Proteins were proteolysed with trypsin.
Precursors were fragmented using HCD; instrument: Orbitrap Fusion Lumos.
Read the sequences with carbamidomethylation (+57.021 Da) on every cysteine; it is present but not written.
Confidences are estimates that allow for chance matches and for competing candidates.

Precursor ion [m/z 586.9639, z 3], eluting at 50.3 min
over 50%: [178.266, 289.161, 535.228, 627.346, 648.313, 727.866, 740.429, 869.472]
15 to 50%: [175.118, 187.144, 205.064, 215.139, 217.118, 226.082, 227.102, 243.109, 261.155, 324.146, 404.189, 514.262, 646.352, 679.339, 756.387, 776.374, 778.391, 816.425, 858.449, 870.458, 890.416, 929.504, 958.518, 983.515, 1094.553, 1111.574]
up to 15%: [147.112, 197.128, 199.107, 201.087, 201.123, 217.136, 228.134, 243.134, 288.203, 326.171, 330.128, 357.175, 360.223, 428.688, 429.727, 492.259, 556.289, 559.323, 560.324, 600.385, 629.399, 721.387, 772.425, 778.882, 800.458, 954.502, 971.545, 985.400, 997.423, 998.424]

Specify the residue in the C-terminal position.
Arginine (R)

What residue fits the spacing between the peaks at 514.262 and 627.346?
Difference 113.084, in line with leucine or isoleucine (L/I) (residue mass 113.084).

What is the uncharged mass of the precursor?
Mass (neutral) 1757.870 Da, computed as (m/z − 1.00728) × 3.

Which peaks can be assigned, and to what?
- 535.228: y4
- 627.346: b5
- 740.429: b6
- 289.161: y2
- 648.313: y5
- 869.472: b7
- 215.139: LE-CO internal
- 514.262: b4
- 404.189: y3
- 983.515: b8
- 1111.574: b9
- 890.416: y7
- 243.109: NQ internal
- 1094.553: b9-NH3
- 175.118: y1
- 776.374: y6
- 243.134: LE internal
- 492.259: b8²⁺
- 556.289: b9²⁺
- 357.175: LEN internal

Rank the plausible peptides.
IREDILENQLMDNR - 99%

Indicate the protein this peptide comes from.
Glutathione S-transferase (GSTM2, A0A096NEX4, Papio anubis), residues 95 to 108.

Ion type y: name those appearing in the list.
y1, y2, y3, y4, y5, y6 and y7.

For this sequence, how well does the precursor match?
Theoretical m/z 586.9650; mass error -1.8 ppm.